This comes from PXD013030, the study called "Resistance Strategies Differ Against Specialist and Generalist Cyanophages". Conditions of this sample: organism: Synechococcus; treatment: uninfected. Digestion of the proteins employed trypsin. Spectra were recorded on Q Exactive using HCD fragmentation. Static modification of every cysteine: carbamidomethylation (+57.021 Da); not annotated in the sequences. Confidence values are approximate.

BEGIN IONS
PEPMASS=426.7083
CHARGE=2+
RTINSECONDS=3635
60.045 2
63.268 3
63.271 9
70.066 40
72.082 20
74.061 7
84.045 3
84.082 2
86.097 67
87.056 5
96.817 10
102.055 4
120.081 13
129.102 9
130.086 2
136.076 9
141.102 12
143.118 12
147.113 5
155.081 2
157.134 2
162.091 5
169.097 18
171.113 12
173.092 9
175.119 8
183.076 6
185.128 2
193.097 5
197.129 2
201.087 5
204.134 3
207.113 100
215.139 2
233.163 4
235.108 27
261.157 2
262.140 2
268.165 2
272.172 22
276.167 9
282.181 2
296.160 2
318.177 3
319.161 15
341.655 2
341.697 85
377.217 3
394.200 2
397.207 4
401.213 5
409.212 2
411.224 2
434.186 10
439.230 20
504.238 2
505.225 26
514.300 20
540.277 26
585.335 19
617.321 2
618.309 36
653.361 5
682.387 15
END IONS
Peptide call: SFIADGN(deam)K (98%)
PTMs: deamidation on N7
Formula: C37H57N9O14
Precursor mass error: -0.5 ppm
Explained intensity: 40%
Bonds covered: 6 of 7
Assignments: {"y1": 147.113, "y2": 262.140, "y3": 319.161, "y4": 434.186, "y5": 505.225, "y6": 618.309, "b2": 235.108, "y1-H2O": 129.102, "y1-NH3": 130.086, "a1": 60.045, "a2": 207.113, "K-NH3 immonium": 84.082, "L/I immonium": 86.097, "F immonium": 120.081}